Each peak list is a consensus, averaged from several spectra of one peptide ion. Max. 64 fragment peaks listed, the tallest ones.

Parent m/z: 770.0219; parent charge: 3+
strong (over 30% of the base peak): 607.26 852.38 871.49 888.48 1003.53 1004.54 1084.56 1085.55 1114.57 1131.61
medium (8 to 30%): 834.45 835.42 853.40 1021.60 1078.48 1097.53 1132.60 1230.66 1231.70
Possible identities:
1. EYGQM[+15.9949]LNPEVQDQINNNGTK (0.90)
Calculated monoisotopic mass: 2307.0437 Da
Bond coverage: 5 of 19
Interpreted peaks:
607.26,b(5)-H2O
835.42,b(7)-NH3
852.38,b(7)
853.40,b(7)+i
871.49,y(8)-NH3
888.48,y(8)
1003.53,y(9)
1004.54,y(9)+i
1078.48,b(9)
1131.61,y(10)
1132.60,y(10)+i
1230.66,y(11)
1231.70,y(11)+i

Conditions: Sample: Zea mays. Precursors were fragmented using HCD. Low-resolution MS/MS; allow 0.5 m/z on fragment masses.